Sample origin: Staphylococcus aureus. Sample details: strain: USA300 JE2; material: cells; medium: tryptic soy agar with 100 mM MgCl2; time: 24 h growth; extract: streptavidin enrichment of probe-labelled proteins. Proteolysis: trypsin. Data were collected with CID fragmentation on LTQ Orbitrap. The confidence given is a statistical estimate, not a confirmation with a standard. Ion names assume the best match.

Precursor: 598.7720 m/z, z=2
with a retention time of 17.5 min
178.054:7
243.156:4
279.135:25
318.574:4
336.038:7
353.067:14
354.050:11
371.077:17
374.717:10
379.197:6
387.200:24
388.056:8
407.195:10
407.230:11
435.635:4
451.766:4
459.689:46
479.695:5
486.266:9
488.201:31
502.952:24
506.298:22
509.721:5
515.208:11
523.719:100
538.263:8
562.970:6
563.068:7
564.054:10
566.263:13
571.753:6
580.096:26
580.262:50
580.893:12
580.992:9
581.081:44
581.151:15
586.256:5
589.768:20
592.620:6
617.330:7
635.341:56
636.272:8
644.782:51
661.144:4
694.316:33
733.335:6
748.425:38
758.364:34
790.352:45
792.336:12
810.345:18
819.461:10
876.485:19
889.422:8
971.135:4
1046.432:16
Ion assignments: 379.20: a4, 387.20: y3, 407.20: b4, 486.27: y4, 589.77: p-H2O(2+), 733.34: y6, 790.35: y7, 792.34: b8-H2O, 810.35: b8, 889.42: y8
Candidates, best first: {"GSYVGSC[Carbamidomethyl]VPDR": "probable"}
Modified residues: carbamidomethylation on C7; Chemical formula: C49H77N15O18S; Matched intensity: 15%; Bond coverage: 5 of 10; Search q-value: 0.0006; Neutral mass: 1195.529 Da; Order taken from the database: G1-Y3, S6-C7, P9-R11